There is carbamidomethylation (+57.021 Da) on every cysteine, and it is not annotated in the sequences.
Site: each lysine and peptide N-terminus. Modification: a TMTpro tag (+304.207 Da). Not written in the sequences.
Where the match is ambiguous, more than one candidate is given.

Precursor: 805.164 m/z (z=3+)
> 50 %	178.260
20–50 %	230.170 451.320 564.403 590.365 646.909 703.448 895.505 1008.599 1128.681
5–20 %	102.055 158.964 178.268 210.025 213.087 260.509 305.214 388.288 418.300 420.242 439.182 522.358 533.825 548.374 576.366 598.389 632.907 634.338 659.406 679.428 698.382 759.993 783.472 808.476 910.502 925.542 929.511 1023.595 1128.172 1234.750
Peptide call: DVDKILLISEDLK
Match probability: 99%
Modified residues: only the fixed ones
Chemical formula: C91[13C]21H192N18[15N]6O32
Backbone bonds with an ion: 11 of 12
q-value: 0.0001
Species: Mus musculus
Precursor neutral mass: 2412.470 Da
Order taken from the database: V2-D3
Marked peaks: 646.909 -> b6++, 451.320 -> y1, 703.448 -> b7++, 564.403 -> y2, 895.505 -> y5, 1008.599 -> y6, 590.365 -> b5++, 533.825 -> b4++, 634.338 -> b3, 420.242 -> b1, 759.993 -> b8++, 305.214 -> whole tag, 925.542 -> b11++, 679.428 -> y3, 1234.750 -> y8, 808.476 -> y4, 102.055 -> imm E

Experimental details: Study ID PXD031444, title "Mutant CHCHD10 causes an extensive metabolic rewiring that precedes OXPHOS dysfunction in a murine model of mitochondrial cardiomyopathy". Sample: Mus musculus. Sample conditions: material: heart. Digestion of the proteins employed trypsin. MS2 spectra: HCD, acquired on Orbitrap Fusion Lumos.